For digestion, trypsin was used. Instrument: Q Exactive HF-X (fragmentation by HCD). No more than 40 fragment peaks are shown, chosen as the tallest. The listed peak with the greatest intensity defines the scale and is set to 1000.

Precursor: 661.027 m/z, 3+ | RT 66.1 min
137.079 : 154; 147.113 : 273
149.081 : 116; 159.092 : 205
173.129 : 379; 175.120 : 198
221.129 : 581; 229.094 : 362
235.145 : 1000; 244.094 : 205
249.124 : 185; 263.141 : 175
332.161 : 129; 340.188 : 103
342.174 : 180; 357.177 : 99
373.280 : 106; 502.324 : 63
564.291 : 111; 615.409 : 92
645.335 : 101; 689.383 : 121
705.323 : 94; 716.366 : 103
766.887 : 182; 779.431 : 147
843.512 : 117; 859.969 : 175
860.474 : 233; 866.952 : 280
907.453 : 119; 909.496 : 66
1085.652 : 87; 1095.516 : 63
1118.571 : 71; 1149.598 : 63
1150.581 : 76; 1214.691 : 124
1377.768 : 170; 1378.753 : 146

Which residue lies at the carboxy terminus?
K (lysine).

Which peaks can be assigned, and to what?
y1 at 147.113, y3 at 373.280, y4 at 502.324, y5 at 615.409, y7 at 843.512, y9 at 1085.652, y10 at 1214.691, y11 at 1377.768, y11++ at 689.383, y14++ at 859.969, y15++ at 909.496, b2 at 263.141, a2 at 235.145, int NNI at 342.174, y14++ 13C at 860.474

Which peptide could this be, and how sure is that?
* YVNNIYENKEVLEILK, very high

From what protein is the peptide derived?
UMP-CMP kinase, putative (PF3D7_0111500, Q8I231), residues 238 to 253.